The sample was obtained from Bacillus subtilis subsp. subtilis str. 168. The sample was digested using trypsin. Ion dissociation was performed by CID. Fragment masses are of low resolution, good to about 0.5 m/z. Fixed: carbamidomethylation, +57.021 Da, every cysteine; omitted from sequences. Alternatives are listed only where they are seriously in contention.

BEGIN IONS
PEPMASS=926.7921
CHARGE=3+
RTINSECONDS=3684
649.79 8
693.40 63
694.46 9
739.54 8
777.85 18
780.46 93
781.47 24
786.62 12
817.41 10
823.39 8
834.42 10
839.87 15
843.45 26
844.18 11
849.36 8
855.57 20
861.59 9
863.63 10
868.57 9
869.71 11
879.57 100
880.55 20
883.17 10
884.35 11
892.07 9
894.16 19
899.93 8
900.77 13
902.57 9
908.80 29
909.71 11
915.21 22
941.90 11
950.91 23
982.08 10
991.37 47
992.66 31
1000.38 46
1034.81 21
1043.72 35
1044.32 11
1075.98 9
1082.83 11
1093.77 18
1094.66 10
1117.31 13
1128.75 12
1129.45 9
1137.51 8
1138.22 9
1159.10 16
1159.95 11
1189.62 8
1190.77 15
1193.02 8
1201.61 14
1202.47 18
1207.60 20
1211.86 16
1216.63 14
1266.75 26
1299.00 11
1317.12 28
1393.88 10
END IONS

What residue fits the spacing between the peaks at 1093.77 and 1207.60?
A residue mass of 114.04, that of asparagine (N), matches the observed gap of 113.83.

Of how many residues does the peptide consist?
Number of residues: 25.

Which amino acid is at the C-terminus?
K, that is, lysine.

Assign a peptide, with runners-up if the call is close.
GRPSIDIETIESSWNTIVSGMQETK
Confidence: 99%

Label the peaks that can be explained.
b12++ = 649.79 | y6 = 693.40 | y6 iso1 = 694.46 | b7 = 739.54 | y7 = 780.46 | y7 iso1 = 781.47 | b14++ = 786.62 | b15++ = 843.45 | y15++ = 849.36 | b8 = 868.57 | y8 = 879.57 | y8 iso1 = 880.55 | b16++ = 894.16 | b18-H2O++ = 991.37 | y9 = 992.66 | b18++ = 1000.38 | b19-H2O++ = 1034.81 | b19++ = 1043.72 | y10 = 1093.77 | y10 iso1 = 1094.66 | b21++ = 1137.51 | y11-H2O = 1189.62 | y11 = 1207.60 | y12 = 1393.88

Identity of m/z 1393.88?
The peak at m/z 1393.88 comes from y12, that is, the last 12 residues (WNTIVSGMQETK), charge 1+.